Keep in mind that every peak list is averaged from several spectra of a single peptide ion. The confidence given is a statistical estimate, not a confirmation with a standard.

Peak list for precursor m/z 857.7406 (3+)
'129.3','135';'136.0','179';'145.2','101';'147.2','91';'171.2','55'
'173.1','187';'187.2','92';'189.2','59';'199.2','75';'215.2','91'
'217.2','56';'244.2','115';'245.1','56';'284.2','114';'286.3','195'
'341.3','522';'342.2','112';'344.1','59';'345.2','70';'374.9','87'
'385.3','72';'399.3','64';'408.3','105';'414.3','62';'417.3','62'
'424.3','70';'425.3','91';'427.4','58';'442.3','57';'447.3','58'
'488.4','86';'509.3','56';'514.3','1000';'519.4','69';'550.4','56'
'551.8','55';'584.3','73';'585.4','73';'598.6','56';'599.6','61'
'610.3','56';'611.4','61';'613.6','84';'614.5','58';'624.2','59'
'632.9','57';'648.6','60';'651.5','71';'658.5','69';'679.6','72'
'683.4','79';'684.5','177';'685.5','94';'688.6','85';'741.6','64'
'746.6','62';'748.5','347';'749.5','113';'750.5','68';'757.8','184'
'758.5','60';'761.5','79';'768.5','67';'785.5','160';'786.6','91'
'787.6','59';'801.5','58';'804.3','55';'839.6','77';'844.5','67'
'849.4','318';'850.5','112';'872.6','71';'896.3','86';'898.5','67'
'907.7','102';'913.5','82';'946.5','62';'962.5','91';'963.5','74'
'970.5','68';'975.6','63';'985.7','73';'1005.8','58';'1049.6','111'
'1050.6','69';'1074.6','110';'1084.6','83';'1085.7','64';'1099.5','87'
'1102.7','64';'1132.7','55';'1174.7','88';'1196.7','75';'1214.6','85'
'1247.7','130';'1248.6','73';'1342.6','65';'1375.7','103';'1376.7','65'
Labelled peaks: immonium Y at 136.0; y1 at 147.2; b2 at 189.2; y2 at 244.2; b3-H2O at 284.2; y3 at 341.3; y6²⁺ at 374.9; b4-H2O at 385.3; y7²⁺ at 425.3; y4 at 488.4; b10²⁺ or b5-H2O at 514.3; y5 at 651.5; b13²⁺ at 688.6; y6 at 748.5; y6 isotope at 749.5; y20³⁺ at 757.8; y14²⁺ at 801.5; y7 at 849.4; y7 isotope at 850.5; y8 at 962.5; b9 at 970.5; y9 at 1049.6; y9 isotope at 1050.6; b11 at 1084.6; b11 isotope at 1085.7; y10 at 1196.7; b12 at 1247.7; b12 isotope at 1248.6; b13 at 1375.7; b13 isotope at 1376.7
Peptide: STITESVHDGGYQFSITPYM(+15.99)PPK (very high)
Modifications: oxidation on M20; Molecular formula: C115H171N27O38S; Monoisotopic mass: 2570.1999 Da; Explained intensity: 46%; Order not shown by the fragments: S1-T2, T4-D9

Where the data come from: The sample was sourced from Zea mays. Method used for fragmentation: HCD. Expect fragment mass errors of up to 0.5 m/z.